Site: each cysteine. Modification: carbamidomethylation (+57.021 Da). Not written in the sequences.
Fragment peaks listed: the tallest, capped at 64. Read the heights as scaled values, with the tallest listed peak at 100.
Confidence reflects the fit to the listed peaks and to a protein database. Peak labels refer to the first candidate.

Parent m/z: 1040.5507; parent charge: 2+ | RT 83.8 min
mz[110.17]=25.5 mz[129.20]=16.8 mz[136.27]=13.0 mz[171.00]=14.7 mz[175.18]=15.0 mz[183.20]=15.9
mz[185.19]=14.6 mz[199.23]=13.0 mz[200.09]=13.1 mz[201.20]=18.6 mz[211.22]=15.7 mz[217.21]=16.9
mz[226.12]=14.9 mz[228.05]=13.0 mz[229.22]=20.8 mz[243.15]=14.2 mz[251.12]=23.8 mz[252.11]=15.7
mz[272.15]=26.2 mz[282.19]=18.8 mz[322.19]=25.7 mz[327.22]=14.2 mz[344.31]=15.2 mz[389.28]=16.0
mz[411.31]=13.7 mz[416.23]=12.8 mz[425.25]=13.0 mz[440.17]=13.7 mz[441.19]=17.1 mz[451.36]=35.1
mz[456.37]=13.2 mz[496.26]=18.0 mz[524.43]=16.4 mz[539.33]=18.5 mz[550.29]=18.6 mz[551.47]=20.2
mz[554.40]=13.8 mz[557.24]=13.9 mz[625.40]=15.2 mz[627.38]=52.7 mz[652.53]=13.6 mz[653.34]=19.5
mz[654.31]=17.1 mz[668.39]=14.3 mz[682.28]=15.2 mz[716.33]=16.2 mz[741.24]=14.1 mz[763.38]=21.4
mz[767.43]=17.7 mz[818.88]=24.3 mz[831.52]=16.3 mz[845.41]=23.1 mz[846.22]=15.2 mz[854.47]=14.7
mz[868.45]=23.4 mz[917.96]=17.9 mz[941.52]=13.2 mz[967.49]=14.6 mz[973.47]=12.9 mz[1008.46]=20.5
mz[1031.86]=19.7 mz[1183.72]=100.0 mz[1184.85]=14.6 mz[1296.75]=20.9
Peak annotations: 175.18 [y(1)], 201.20 [a(2)], 211.22 [b(2)-18], 229.22 [b(2)], 272.15 [y(2)], 416.23 [y(4)], 425.25 [b(4)-17], 539.33 [b(5)-18], 557.24 [b(5)], 627.38 [y(6)], 653.34 [b(6)-18], 767.43 [b(7)-17], 845.41 [y(8)], 846.22 [y(8) 13C], 973.47 [y(9)], 1031.86 [precursor-18^2+], 1183.72 [y(11)], 1184.85 [y(11) 13C], 1296.75 [y(12)]
Call: EVVNDNILPLQAFPNGSPR
Reliability: 0.99
Elemental formula: C92H146N26O29
Explained intensity: 37%
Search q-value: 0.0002
Precursor neutral mass: 2079.087 Da

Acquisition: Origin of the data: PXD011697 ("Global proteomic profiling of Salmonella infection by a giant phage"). The sample under study is from Salmonella phage SPN3US. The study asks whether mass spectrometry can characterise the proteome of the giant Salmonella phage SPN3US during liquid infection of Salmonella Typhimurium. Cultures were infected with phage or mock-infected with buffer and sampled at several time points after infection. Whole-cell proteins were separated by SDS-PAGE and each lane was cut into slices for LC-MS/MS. Experimental condition: material: cells; medium: M9CA medium with glucose. Enzyme: trypsin. The experiment used Orbitrap Fusion Lumos as its mass spectrometer. Fragment m/z values are accurate only to about 0.5.